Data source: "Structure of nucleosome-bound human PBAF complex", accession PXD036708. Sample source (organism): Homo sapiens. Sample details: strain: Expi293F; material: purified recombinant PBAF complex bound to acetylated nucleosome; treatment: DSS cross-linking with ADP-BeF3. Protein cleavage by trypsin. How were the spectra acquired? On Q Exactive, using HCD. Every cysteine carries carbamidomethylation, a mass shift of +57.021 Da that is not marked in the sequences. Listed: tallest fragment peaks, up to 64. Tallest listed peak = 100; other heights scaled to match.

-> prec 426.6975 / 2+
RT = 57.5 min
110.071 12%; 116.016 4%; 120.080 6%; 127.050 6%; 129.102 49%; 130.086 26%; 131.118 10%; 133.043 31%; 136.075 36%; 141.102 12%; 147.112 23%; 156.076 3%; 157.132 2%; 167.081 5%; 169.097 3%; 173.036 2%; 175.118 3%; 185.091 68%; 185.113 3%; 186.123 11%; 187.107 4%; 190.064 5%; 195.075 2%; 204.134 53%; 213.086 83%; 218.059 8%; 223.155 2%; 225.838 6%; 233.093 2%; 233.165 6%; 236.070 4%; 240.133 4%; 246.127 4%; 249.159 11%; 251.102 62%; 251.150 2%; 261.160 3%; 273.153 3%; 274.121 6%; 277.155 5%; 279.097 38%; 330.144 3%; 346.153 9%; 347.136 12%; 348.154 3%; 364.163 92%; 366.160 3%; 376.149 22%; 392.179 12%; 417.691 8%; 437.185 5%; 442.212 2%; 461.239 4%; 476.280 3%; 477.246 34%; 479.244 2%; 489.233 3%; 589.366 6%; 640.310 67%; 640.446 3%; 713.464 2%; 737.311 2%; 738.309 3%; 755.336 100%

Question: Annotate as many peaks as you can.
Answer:
129.102 → y1-H2O
130.086 → y1-NH3
133.043 → imm(C(cam))
136.075 → imm(Y)
147.112 → y1
185.091 → a2
186.123 → y2-H2O
187.107 → y2-NH3
190.064 → int(CG-CO)
195.075 → b2-H2O
204.134 → y2
213.086 → b2
218.059 → int(CG)
246.127 → int(LC-CO)
249.159 → int(YL-CO)
251.102 → int(DY-CO)
274.121 → int(LC)
277.155 → int(YL)
279.097 → int(DY)
346.153 → y3-H2O
347.136 → y3-NH3
348.154 → a3
364.163 → y3
376.149 → b3
392.179 → int(DYL)
417.691 → precursor-H2O 2+
437.185 → int(YLC)
461.239 → a4
477.246 → y4
489.233 → b4
640.310 → y5
738.309 → y6-NH3
755.336 → y6

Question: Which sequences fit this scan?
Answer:
  PDYLCGK [99%]

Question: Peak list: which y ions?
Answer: y1, y2, y3, y4, y5 and y6.

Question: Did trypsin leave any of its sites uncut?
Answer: Count: 0.

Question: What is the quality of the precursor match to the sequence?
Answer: The calculated m/z comes out at 426.6996, for an error of -5.0 ppm.